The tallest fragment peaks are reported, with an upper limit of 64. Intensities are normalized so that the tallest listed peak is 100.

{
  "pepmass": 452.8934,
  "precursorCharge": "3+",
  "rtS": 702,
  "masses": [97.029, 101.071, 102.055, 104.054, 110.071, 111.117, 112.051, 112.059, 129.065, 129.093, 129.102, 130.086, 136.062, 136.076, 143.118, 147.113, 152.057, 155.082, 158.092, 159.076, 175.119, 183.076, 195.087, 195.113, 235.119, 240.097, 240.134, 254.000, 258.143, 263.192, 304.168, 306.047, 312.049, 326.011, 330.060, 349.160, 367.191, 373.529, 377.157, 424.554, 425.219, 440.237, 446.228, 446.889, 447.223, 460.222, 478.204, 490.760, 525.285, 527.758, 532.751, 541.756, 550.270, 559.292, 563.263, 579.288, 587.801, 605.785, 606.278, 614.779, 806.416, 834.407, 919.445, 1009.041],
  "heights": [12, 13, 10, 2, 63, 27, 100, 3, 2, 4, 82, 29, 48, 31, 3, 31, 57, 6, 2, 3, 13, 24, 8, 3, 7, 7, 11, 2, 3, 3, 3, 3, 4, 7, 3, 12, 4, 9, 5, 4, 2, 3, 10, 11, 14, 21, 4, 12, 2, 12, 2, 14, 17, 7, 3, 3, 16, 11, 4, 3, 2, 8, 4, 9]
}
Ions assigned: y1 (147.113) | y7(2+) (440.237) | y8(2+) (490.760) | y9(2+) (559.292) | y10(2+) (587.801) | y11(3+) (424.554) | b2 (183.076) | b3 (240.097) | b4 (377.157) | b5 (478.204) | b7(2+) (367.191) | b9 (919.445) | b9(2+) (460.222) | b10(2+) (541.756) | b11(2+) (605.785) | y1-H2O (129.102) | y1-NH3 (130.086) | y2-NH3 (258.143) | y10-NH3(2+) (579.288) | b10-H2O(2+) (532.751) | a2 (155.082) | a4 (349.160) | parent-H2O(3+) (446.889) | parent-NH3(3+) (447.223) | immonium Q (101.071) | immonium E (102.055) | immonium H (110.071) | immonium Y (136.076)
Proposed sequence: [+27.9949]-GPGHTVRGEYQK (confidence 85%); or something else (confidence 15%)
Calculated mass: 1355.6582 Da | Mass error: +0.1 ppm | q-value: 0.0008 | Source protein: Ketol-acid reductoisomerase (NADP(+)) (ilvC, B8GXW2) | Position in protein: 132-143 | Taxon: Caulobacter vibrioides | Neutral mass: 1355.658 Da | Order not fixed by the main ion series: V6-R7, G8-E9

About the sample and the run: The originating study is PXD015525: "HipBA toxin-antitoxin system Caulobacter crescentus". This sample is of Caulobacter vibrioides NA1000 origin. Cells lysed by pressure disruption, TCA/acetone protein precipitation, Lys-C/trypsin digestion, SCX fractionation, Fe-IMAC phosphopeptide enrichment; nano-LC C18 reversed phase, Q Exactive data-dependent MS/MS, positive mode. Experimental condition: strain: NA1000; material: cells; genotype: wild type; time: exponential phase; medium: PYE; extract: SCX fraction, IMAC phosphopeptide enrichment. Proteolysis: trypsin. Mass spectrometer: Q Exactive. Fragmentation method: HCD.